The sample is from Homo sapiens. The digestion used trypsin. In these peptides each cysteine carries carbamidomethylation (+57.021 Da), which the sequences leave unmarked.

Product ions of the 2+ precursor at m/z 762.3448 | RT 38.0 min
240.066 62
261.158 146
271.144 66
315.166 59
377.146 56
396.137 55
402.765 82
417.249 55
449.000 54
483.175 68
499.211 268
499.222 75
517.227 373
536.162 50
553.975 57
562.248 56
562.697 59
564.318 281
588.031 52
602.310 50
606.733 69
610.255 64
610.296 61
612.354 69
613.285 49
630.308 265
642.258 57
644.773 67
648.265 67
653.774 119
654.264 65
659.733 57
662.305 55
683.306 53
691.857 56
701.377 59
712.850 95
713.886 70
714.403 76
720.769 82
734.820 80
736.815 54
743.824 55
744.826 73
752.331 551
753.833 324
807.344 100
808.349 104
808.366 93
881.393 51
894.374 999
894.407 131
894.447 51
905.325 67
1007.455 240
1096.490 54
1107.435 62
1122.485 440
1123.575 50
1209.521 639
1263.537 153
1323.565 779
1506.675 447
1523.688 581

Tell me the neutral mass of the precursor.
M = (m/z − 1.00728) × 2 = 1522.675 Da.

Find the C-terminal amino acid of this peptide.
Lysine (K).

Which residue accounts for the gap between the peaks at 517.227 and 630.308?
That is a gap of 113.081, so it matches leucine or isoleucine (L/I) (residue mass 113.084).

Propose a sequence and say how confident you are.
1. SLNSDISY[+79.9663]FGVGGK (prob. 99%)

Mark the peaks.
261.16 is y3, 417.25 is y5, 564.32 is y6, 807.34 is y7, 894.37 is y8, 1007.46 is y9, 1122.49 is y10, 1209.52 is y11, 1323.57 is y12, 315.17 is b3, 517.23 is b5, 630.31 is b6, 1107.44 is b9, 1263.54 is b11, 653.77 is y12-NH3^2+, 499.21 is b5-H2O, 613.29 is b6-NH3, 753.83 is p-NH3^2+, 1523.69 is p, 808.35 is y7 M+1

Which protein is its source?
Structural maintenance of chromosomes flexible hinge domain-containing protein 1 (SMCHD1, A6NHR9), residues 227 to 240.

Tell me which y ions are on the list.
y3, y5, y6, y7, y8, y9, y10, y11 and y12.

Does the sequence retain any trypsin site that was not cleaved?
None.

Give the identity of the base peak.
The peak at m/z 894.374 is assigned to y8, which represents the last 8 residues (SYFGVGGK), charge 1+.